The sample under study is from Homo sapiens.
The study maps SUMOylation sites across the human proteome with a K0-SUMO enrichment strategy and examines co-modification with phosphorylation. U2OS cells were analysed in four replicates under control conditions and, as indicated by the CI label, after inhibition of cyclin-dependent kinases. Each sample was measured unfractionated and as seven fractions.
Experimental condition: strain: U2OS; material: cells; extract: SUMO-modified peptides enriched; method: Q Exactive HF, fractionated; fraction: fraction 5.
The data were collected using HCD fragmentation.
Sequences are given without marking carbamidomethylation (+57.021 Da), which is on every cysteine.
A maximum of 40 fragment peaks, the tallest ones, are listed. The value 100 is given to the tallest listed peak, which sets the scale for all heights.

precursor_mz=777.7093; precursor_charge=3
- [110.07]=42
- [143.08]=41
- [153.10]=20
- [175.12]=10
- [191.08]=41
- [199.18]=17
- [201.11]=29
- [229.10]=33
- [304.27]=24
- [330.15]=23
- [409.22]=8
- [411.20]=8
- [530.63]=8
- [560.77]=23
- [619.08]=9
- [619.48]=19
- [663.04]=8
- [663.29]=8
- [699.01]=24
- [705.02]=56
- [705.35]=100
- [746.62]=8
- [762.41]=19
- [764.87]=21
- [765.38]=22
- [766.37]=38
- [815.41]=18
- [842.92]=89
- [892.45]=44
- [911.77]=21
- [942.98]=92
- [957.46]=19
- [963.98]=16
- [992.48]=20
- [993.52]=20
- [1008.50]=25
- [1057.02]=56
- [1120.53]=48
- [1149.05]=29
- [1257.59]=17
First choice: SMPMTVGVTGIHPMN[Deamidated]SISSLDR [probable, 90%]
PTMs: deamidation on N15
Calculated monoisotopic mass: 2330.1069 Da
Mass error: -0.3 ppm
Share of listed intensity explained: 63%
Backbone bonds with an ion: 8 of 21
Protein: Autism susceptibility gene 2 protein (AUTS2, Q8WXX7)
Location: 1021-1042
Organism: Homo sapiens
Measured neutral mass: 2330.106 Da
Order taken from the database: S1-M2, T5-V6, G7-V8, T9-I11, P13-D21
Matched peaks: 110.07 [imm(H)], 175.12 [y1], 191.08 [a2], 201.11 [int(MP-CO)], 229.10 [int(MP)], 330.15 [int(PMT)], 409.22 [int(TGIH)], 560.77 [y10 2+], 705.02 [y20 3+], 705.35 [y20 3+ 13C], 764.87 [y14 2+], 765.38 [y14 2+ 13C], 842.92 [y16 2+], 942.98 [y18 2+], 1008.50 [y19 2+], 1057.02 [y20 2+], 1120.53 [y10], 1257.59 [y11]